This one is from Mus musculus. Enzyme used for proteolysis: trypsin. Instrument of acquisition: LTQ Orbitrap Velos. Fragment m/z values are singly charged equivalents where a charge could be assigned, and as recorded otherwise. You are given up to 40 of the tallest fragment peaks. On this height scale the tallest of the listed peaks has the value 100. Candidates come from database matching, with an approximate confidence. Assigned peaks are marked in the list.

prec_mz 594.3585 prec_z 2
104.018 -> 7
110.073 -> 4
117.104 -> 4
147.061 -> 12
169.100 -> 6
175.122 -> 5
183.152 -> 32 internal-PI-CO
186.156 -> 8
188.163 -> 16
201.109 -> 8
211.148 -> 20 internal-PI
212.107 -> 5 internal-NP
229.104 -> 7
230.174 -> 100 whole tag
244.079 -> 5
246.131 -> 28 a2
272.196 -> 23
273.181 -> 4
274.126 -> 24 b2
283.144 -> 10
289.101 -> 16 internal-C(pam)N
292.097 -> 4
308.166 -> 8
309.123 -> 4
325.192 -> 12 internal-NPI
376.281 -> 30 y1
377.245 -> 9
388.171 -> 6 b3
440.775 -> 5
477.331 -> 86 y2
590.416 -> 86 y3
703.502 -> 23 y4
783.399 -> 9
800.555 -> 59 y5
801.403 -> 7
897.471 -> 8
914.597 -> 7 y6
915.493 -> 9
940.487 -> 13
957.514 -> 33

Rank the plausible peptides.
VC(pam)NPIITK(tmt)
Estimated probability: 0.90
Also possible: none

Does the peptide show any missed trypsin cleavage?
The peptide contains none.

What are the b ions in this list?
b2 and b3.

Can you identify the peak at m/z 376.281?
At m/z 376.281 the ion is y1, which denotes the last residue (K), charge 1+.